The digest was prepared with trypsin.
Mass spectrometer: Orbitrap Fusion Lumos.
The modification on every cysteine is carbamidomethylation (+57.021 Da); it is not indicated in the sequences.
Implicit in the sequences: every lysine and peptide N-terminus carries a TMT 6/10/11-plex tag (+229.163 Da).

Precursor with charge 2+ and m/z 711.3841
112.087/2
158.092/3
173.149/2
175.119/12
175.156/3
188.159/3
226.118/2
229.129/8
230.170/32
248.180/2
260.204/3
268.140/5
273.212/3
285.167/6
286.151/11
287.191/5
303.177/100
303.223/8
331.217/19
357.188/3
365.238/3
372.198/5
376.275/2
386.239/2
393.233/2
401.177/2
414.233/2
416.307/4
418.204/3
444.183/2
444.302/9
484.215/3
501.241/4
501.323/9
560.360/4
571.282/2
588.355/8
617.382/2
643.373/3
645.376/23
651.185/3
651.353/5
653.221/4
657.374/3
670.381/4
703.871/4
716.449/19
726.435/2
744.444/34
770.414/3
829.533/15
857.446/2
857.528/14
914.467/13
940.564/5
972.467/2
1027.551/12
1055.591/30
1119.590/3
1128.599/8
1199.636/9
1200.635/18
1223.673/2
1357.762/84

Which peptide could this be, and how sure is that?
TLGSGVIM(+15.99)DQR
Est. probability: 99%
Other contenders: none found

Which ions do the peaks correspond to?
303.177: y2
744.444: b6
230.170: tag ion
1055.591: b9-CH4SO
645.376: b5
716.449: a6
331.217: b1
829.533: a7
857.528: b7
914.467: y9-CH4SO
175.119: y1
1027.551: y10-CH4SO
286.151: y2-NH3
444.302: b2
501.323: b3
303.223: a1
588.355: b4
285.167: y2-H2O
940.564: b8-CH4SO
416.307: a2
560.360: a4
501.241: y4-CH4SO
158.092: y1-NH3
770.414: y7-CH4SO
1119.590: b9
418.204: y3
401.177: y3-NH3
617.382: a5
857.446: y8-CH4SO
726.435: b6-H2O
112.087: imm. R-NH3

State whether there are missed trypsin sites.
No site was missed.

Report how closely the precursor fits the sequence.
Calculated m/z: 711.3846; error: -0.7 ppm.